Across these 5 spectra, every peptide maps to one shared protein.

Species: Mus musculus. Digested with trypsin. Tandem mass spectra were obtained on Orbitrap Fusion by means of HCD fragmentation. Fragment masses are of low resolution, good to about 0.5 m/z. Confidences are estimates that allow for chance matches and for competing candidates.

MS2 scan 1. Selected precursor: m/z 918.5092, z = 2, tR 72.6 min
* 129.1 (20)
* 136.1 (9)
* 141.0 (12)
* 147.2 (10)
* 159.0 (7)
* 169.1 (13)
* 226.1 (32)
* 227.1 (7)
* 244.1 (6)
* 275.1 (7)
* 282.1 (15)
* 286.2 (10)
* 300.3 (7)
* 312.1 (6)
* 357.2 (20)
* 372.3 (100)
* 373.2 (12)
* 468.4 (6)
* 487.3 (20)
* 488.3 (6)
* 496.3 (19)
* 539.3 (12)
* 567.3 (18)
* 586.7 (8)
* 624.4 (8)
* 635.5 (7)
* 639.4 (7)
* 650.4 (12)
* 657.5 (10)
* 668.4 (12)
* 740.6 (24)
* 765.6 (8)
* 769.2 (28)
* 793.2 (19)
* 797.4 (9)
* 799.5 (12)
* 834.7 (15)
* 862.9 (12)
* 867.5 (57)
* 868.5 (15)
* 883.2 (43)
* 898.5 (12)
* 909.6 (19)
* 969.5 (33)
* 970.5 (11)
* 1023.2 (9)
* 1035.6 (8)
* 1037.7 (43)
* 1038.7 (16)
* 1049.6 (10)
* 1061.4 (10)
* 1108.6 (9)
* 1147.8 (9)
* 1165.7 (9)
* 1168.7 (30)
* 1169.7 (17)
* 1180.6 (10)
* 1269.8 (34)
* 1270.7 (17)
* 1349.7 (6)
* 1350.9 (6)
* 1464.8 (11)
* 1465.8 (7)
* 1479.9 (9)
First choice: APMGPLTMGLPLAVDPKK
Confidence: 0.99
Fragment ions: 129.1: y1-H2O, 141.0: a2, 147.2: y1, 169.1: b2, 275.1: y2, 282.1: b3-H2O, 300.3: b3, 357.2: b4, 372.3: y3, 373.2: y3 iso1, 487.3: y4, 488.3: y4 iso1, 539.3: a6, 567.3: b6, 635.5: y12^2, 639.4: y6-H2O, 650.4: b7-H2O, 657.5: y6, 668.4: b7, 740.6: y14^2, 769.2: y15^2, 799.5: b8, 834.7: y16^2, 867.5: y8, 868.5: y8 iso1, 883.2: y17^2, 909.6: precursor-H2O^2, 969.5: b10, 970.5: b10 iso1, 1037.7: y10, 1038.7: y10 iso1, 1168.7: y11, 1169.7: y11 iso1, 1269.8: y12, 1270.7: y12 iso1, 1349.7: b14, 1350.9: b14 iso1, 1464.8: b15, 1465.8: b15 iso1, 1479.9: y14

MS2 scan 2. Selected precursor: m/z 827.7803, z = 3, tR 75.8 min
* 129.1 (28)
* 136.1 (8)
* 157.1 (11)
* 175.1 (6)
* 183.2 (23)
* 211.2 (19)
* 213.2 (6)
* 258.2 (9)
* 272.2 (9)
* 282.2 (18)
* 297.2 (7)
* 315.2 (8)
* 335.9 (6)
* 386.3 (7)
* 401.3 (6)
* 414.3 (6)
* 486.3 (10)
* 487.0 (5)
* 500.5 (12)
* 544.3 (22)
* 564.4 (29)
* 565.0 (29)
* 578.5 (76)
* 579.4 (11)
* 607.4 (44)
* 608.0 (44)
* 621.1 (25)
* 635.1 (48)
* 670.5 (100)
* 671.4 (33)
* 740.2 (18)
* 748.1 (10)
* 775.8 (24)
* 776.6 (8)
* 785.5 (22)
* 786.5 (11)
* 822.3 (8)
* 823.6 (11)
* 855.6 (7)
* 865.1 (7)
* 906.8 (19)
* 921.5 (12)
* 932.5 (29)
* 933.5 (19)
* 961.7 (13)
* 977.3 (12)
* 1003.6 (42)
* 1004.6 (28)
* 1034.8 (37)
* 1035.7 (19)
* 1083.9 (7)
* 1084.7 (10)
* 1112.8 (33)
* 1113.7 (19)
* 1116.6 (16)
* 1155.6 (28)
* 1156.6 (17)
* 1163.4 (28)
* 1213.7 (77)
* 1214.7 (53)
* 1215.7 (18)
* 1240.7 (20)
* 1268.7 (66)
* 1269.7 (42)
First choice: GVTGVDLYRGHIPLAFDPTSIPR
Confidence: 0.99
Fragment ions: 129.1: a2, 136.1: imm(Y), 157.1: b2, 175.1: y1, 258.2: b3, 272.2: y2, 297.2: b4-H2O, 315.2: b4, 335.9: y6^2, 386.3: a5, 414.3: b5, 578.5: b11^2, 607.4: y11^2, 635.1: b12^2, 670.5: y6, 671.4: y6 iso1, 740.2: b14^2, 775.8: b15^2 or y21^3, 785.5: y7, 786.5: y7 iso1, 906.8: b17^2, 932.5: y8, 933.5: y8 iso1, 961.7: b9, 977.3: y17^2, 1003.6: y9, 1004.6: y9 iso1, 1034.8: y18^2, 1112.8: y20^2, 1116.6: y10, 1155.6: b11, 1156.6: b11 iso1, 1163.4: y21^2, 1213.7: y11, 1214.7: y11 iso1, 1268.7: b12, 1269.7: b12 iso1

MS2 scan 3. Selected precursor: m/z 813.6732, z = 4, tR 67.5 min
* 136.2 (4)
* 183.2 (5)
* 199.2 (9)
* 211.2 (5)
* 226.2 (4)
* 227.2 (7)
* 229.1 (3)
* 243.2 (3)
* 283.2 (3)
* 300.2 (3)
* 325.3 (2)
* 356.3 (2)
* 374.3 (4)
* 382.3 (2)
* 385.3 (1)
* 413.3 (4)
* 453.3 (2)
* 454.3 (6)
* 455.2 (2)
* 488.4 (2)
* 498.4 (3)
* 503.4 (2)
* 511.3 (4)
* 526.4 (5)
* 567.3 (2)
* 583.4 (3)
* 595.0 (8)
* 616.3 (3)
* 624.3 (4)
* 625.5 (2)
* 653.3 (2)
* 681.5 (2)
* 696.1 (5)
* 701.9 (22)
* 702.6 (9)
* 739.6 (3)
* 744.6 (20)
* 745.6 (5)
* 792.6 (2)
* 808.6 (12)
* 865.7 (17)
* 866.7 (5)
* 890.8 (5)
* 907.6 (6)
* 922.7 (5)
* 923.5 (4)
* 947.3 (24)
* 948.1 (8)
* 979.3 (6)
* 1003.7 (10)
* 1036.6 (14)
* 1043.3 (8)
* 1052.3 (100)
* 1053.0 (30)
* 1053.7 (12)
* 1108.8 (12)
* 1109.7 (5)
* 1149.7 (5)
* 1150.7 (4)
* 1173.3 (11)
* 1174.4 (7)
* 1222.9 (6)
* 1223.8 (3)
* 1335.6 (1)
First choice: ILEGLGPQVELPLYNQPSDTRQYHENIK
Confidence: 0.99
Fragment ions: 136.2: imm(Y), 199.2: a2, 227.2: b2, 374.3: y3, 413.3: b4, 498.4: a5, 503.4: y4, 526.4: b5, 583.4: b6, 595.0: y9^2, 701.9: y17^3, 744.6: y12^2, 808.6: b8, 865.7: y14^2, 907.6: b9, 922.7: b17-H2O^2, 947.3: y15^2, 1003.7: y16^2, 1036.6: b10, 1052.3: y17^2, 1108.8: y18^2, 1149.7: b11, 1150.7: b11 iso1, 1173.3: y19^2, 1222.9: y20^2

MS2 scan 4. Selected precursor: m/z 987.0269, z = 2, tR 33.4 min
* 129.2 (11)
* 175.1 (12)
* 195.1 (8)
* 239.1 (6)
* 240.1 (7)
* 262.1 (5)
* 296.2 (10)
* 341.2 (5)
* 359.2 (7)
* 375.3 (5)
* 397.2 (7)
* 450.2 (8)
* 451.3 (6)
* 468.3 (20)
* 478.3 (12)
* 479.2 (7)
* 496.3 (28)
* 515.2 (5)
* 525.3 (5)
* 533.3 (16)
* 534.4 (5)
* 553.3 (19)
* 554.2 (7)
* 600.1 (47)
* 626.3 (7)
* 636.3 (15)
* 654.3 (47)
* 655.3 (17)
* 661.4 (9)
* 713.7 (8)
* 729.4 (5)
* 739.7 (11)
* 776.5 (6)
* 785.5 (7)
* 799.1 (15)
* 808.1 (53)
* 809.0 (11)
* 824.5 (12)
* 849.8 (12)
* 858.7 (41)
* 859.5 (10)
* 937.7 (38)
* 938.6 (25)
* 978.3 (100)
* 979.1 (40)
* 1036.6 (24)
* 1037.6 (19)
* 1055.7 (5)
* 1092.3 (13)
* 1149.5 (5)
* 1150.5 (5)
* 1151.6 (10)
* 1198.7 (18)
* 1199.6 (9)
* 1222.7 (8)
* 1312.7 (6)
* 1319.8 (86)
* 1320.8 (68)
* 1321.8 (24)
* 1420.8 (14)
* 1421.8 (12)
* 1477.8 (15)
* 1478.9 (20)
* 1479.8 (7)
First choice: GSITHGTPADVLYKGTISR
Confidence: 0.99
Fragment ions: 175.1: y1, 240.1: b3-H2O, 262.1: y2, 341.2: b4-H2O, 359.2: b4, 375.3: y3, 468.3: a5, 478.3: b5-H2O, 496.3: b5, 525.3: a6, 533.3: y5, 534.4: y5 iso1, 553.3: b6, 554.2: b6 iso1, 626.3: a7, 636.3: b7-H2O, 654.3: b7, 655.3: b7 iso1, 661.4: y6, 739.7: y14^2, 799.1: y15-H2O^2, 808.1: y15^2, 824.5: y7, 858.7: y16^2, 937.7: y8, 938.6: y8 iso1, 978.3: precursor-H2O^2, 1036.6: y9 or b11, 1149.5: b12, 1151.6: y10, 1222.7: y11, 1312.7: b13, 1319.8: y12, 1320.8: y12 iso1, 1420.8: y13, 1421.8: y13 iso1, 1477.8: y14

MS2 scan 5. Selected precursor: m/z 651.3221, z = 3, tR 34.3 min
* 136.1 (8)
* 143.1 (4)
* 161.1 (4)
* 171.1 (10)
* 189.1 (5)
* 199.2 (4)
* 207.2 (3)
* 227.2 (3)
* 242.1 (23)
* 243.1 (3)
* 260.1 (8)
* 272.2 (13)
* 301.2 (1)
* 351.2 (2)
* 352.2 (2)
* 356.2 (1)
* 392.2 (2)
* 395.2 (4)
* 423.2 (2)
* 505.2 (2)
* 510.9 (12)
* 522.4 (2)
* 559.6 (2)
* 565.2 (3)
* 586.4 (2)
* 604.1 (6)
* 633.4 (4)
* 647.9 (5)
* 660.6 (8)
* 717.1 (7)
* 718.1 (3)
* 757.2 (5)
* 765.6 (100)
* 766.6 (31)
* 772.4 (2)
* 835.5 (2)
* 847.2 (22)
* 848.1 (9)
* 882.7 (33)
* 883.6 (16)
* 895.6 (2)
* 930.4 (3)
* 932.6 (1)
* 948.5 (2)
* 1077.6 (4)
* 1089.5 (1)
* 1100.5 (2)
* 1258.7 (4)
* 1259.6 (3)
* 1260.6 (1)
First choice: STAYPLLYRDGEQGEPR
Confidence: 0.99
Fragment ions: 136.1: imm(Y), 161.1: a2, 171.1: b2-H2O, 189.1: b2, 242.1: b3-H2O, 260.1: b3, 272.2: y2, 395.2: a4, 423.2: b4, 510.9: y13^3, 565.2: y14^3, 604.1: y10^2, 633.4: b6, 660.6: y11^2, 717.1: y12^2, 765.6: y13^2, 772.4: y7, 847.2: y14^2, 882.7: y15^2

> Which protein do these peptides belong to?
Nuclear receptor corepressor 2 (Ncor2, Q9WU42).